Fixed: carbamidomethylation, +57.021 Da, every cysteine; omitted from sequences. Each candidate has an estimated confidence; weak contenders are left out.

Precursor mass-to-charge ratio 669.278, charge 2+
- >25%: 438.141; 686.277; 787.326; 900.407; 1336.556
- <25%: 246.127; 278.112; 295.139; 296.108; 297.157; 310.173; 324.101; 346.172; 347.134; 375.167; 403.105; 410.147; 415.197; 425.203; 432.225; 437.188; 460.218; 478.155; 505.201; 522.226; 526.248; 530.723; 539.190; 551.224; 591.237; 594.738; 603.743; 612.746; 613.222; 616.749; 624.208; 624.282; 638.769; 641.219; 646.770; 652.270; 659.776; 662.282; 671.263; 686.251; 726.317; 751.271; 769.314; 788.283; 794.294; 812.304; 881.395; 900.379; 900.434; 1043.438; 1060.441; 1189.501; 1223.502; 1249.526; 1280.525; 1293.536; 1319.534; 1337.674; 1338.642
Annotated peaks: [(787.326, "y6"), (900.407, "y7"), (438.141, "b4"), (686.277, "y5"), (1223.502, "y9"), (1060.441, "y8"), (530.723, "y8++"), (410.147, "a4"), (551.224, "b5"), (526.248, "y4"), (652.270, "b6"), (425.203, "y3"), (278.112, "b3"), (478.155, "internal TCTD"), (310.173, "y2"), (769.314, "y6-H2O"), (1280.525, "y10"), (624.282, "a6"), (324.101, "internal YC"), (296.108, "internal YC-CO"), (603.743, "y9-NH3++"), (375.167, "internal CIT"), (812.304, "b7"), (794.294, "b7-H2O")]
Proposed sequence: GGYCITCTDYK - secure
Mods: only the fixed ones | Theoretical neutral mass: 1336.5428 Da | Cleavages seen: 9 of 10 | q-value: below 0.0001 | From protein: Glutamine--tRNA ligase (glnS, B2UNE7) | Protein positions: 416-426 | Species: Akkermansia muciniphila | Measured neutral mass: 1336.541 Da | Order not shown by the fragments: Y10-K11

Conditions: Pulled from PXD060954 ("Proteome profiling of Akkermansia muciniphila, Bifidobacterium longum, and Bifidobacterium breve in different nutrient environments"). The material is from Akkermansia muciniphila ATCC BAA-835. Sample details: strain: ATCC BAA-835; treatment: monoculture; medium: BHI base medium; material: cell pellet; time: 24 h. Proteins were cut into peptides with trypsin. These spectra were measured on timsTOF Pro.